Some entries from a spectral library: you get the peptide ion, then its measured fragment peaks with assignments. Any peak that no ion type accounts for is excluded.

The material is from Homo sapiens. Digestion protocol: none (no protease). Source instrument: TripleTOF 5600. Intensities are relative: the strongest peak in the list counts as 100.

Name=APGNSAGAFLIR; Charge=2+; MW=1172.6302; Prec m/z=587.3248
#mz	rel_int %	ion
120.080	7	F immonium
127.087	4	int(PG-CO)
141.101	13	a2
155.080	8	int(PG)
169.096	8	b2
175.118	13	y1
226.115	6	b3
269.123	18	int(PGN)
271.173	4	y2-NH3
276.137	7	int(GAF)
288.199	4	y2
340.162	7	b4
356.156	6	int(PGNS)
384.260	4	y3-NH3
401.292	4	y3
409.180	7	b5-H2O
427.189	6	b5
481.203	4	b6-NH3
548.355	11	y4
578.809	8	prec-NH3++
619.394	9	y5
676.417	65	y6
677.411	4	y6 isotope
747.458	57	y7
834.484	49	y8
931.499	5	y9-NH3
948.525	19	y9
987.552	6	y10-H2O
988.530	18	y10-NH3
1005.546	100	y10
1085.566	15	y11-NH3
1102.596	55	y11
END
Probability correct: 99%

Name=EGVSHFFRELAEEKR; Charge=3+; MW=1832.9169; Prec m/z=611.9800
#mz	rel_int %	ion
110.070	24	H immonium
120.082	24	F immonium
175.117	31	y1
187.069	21	b2
303.217	62	y2
432.262	18	y3
451.245	15	int(FFR)
492.226	22	b5-H2O
561.300	20	y4
605.991	54	prec-H2O+++
632.335	26	y5
745.424	21	y6
874.459	17	y7
1071.517	25	b9-H2O
1177.638	56	y9
1324.685	54	y10
1461.755	99	y11
1531.748	28	b13
1548.781	100	y12
1641.788	15	b14-H2O
1647.854	36	y13
1704.878	23	y14
END
Probability correct: 99%